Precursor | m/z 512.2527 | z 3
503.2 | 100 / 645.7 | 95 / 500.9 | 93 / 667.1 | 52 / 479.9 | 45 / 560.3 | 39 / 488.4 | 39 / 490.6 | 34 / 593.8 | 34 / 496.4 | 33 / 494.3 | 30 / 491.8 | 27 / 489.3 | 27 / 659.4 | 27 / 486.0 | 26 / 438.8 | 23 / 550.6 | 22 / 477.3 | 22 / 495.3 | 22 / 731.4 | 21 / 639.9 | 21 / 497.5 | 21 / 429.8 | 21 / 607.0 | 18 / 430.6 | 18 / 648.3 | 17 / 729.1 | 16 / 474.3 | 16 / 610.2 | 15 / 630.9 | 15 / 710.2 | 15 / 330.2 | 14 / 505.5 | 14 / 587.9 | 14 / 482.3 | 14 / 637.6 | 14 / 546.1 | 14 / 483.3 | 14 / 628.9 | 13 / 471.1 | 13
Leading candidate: AMSK[Carbamidomethyl]ANSEVAQWR
Posterior probability: 50%
Other candidates: [Carbamidomethyl]-AMSKANSEVAQWR (prob. 10%); AMSKANSE[Carbamidomethyl]VAQWR (prob. 10%)
The doubt is over which residue is modified.
Peak assignments for the leading candidate: y4 560.3; y5 659.4; y11(2+) 667.1; b5 546.1; b9(2+) 488.4; b11(2+) 587.9

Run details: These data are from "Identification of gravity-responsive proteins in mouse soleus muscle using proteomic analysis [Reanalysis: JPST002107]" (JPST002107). Taxonomy: Mus musculus. Recorded for this sample: strain: C57BL/6J; material: soleus muscle; treatment: hindlimb unloading. Digestion of the proteins employed trypsin. Note that the instrument was LTQ Orbitrap Elite. Fragment m/z values are accurate only to about 0.5.